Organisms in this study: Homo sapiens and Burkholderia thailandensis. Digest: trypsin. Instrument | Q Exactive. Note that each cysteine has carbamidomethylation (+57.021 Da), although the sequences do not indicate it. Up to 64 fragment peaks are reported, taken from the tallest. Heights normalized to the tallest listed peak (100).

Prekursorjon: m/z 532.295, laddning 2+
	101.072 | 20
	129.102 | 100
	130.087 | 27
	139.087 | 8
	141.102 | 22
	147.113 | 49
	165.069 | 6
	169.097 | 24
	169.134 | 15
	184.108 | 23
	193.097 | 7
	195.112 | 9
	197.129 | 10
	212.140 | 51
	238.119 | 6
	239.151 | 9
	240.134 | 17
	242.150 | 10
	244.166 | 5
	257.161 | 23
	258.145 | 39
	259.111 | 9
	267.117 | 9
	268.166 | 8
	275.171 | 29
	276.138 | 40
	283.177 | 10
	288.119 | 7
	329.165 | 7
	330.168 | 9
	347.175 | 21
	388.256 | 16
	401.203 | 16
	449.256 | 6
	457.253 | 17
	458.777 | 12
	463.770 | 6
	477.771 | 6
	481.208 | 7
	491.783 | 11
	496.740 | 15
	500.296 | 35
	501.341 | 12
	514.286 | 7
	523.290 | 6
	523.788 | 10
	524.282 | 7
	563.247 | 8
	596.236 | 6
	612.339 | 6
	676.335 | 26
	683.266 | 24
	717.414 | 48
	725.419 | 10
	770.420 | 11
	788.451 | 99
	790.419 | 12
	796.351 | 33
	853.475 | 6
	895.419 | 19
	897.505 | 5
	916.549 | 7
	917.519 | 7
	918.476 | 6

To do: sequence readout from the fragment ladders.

With a charge of 2+, the precursor at m/z 532.295 amounts to 1062.575 Da as a neutral molecule.

y series, read from the C-terminus, beginning at water plus a proton (19.018):
y1 147.113: +128.095 = K
y2 275.171: +128.058 = Q
y3 388.256: +113.085 = L/I
y4 501.341: +113.085 = L/I
y6 717.414: +216.073 = possibly D + T, or E + S
y7 788.451: +71.037 = A
y8 916.549: +128.098 = K
MH+ exceeds the last y ion by 147.03, corresponding to M(+15.99)

The b ladder begins at 1.007 (a proton) and is read from the N-terminus:
b2 276.138: +275.131 = possibly F + Q, or K + M(+15.99)
b3 347.175: +71.037 = A
b5 563.247: +216.072 = possibly D + T, or E + S
b6 676.335: +113.088 = L/I
Subtracting water and the last b ion from MH+: 369.24 = residues not identified by this step

Together the steps give M[Oxidation]KA<gap 216.072>LLQK, with each open stretch written as its mass. Read L as L or I.

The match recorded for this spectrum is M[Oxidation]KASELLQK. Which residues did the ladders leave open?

SE weighs 216.075, for the gap of 216.072.
Whole peptide: calculated 1062.574 Da, measured 1062.575.

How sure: 99%
Fragment annotation: 147.113 [y1], 275.171 [y2], 388.256 [y3], 501.341 [y4], 717.414 [y6], 788.451 [y7], 916.549 [y8], 458.777 [y8(2+)], 276.138 [b2], 347.175 [b3], 563.247 [b5], 676.335 [b6], 129.102 [y1-18], 130.087 [y1-17], 257.161 [y2-18], 258.145 [y2-17], 212.140 [b2-64], 259.111 [b2-17], 283.177 [b3-64], 329.165 [b3-18], 612.339 [b6-64], 725.419 [b7-64], 853.475 [b8-64], 500.296 [prec-64(2+)], 523.290 [prec-18(2+)], 242.150 [int LQ], 288.119 [int ASE], 330.168 [int SEL], 401.203 [int ASEL], 101.072 [imm. Q]